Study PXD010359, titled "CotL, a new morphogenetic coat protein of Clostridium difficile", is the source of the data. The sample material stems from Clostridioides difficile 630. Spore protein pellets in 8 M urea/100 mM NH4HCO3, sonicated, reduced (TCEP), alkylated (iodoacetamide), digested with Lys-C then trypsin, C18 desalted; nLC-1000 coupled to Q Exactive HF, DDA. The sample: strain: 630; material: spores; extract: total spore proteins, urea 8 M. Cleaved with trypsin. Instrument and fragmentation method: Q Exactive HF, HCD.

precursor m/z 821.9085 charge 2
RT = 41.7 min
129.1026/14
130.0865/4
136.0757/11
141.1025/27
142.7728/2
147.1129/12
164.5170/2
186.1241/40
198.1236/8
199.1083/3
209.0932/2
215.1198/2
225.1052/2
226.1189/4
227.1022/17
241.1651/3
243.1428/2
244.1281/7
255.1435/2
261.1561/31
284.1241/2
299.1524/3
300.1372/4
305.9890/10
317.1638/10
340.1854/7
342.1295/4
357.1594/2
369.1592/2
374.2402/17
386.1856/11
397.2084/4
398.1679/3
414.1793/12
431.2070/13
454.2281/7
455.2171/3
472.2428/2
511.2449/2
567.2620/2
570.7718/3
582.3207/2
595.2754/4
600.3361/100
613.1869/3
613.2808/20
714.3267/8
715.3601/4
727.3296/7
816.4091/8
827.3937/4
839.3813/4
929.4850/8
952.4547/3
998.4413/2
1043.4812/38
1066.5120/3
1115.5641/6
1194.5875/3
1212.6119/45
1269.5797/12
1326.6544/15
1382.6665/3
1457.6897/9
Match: [Carbamidomethyl]-KMNPGELTDPEINK - moderate or K[Carbamidomethyl]MNPGELTDPEINK - very low
Measured neutral mass: 1641.802 Da
Matched peaks for the first candidate: 147.1129 (y1), 261.1561 (y2), 374.2402 (y3), 600.3361 (y5), 715.3601 (y6), 816.4091 (y7), 929.4850 (y8), 1115.5641 (y10), 1212.6119 (y11), 1326.6544 (y12), 1457.6897 (y13), 186.1241 (b1), 317.1638 (b2), 431.2070 (b3), 714.3267 (b6), 1043.4812 (b9), 570.7718 (b10++), 1269.5797 (b11), 1382.6665 (b12), 129.1026 (y1-H2O), 130.0865 (y1-NH3), 244.1281 (y2-NH3), 582.3207 (y5-H2O), 299.1524 (b2-H2O), 300.1372 (b2-NH3), 414.1793 (b3-NH3), 199.1083 (int. PE-CO), 209.0932 (int. PE-H2O), 227.1022 (int. PE), 284.1241 (int. PGE), 340.1854 (int. PEI), 342.1295 (int. DPE), 397.2084 (int. PGEL), 398.1679 (int. NPGE), 454.2281 (int. PEIN), 455.2171 (int. DPEI), 613.2808 (int. PGELTD)